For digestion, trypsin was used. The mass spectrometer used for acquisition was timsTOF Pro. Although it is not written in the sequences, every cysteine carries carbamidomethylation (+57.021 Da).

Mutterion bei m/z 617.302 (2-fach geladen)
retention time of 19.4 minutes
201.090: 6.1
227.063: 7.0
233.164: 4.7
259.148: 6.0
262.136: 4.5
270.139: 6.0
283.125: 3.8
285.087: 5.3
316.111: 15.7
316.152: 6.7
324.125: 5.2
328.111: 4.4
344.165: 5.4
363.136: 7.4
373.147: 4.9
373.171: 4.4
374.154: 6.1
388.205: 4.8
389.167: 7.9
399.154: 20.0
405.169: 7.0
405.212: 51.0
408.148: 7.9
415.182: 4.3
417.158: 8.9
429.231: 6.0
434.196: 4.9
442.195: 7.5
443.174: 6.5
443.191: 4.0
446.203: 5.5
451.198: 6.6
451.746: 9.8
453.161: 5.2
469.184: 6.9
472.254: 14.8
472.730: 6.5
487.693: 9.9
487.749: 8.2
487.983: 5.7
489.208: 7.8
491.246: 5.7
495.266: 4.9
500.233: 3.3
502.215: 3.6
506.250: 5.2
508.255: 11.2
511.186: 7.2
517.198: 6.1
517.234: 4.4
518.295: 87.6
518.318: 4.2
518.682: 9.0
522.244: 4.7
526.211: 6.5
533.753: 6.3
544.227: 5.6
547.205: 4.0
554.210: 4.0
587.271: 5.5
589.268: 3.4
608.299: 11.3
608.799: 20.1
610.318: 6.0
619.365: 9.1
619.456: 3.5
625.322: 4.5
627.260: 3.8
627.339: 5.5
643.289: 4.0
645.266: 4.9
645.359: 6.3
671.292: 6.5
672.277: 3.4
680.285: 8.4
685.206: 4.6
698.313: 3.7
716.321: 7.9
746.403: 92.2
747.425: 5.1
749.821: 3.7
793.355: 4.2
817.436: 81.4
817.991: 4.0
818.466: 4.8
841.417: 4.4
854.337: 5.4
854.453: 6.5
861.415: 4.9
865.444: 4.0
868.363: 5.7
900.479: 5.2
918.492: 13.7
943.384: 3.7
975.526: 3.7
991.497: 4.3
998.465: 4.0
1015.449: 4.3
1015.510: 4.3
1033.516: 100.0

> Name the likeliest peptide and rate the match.
#1 AEDTAEVIETR: confident

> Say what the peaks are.
201.090 → b2
316.111 → b3
389.167 → a4
399.154 → b4-H2O
405.212 → y3
417.158 → b4
508.255 → y9-H2O^2+
518.295 → y4
608.299 → p-H2O^2+
608.799 → p-NH3^2+
716.321 → b7
746.403 → y6
817.436 → y7
900.479 → y8-H2O
918.492 → y8
1015.510 → y9-H2O
1033.516 → y9

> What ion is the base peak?
The ion y9 accounts for m/z 1033.516: the last 9 residues (DTAEVIETR), charge 1+.

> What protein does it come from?
Guanylate kinase (gmk, Q57EQ3), residues 149 to 159.

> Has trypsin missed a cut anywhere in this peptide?
No site was missed.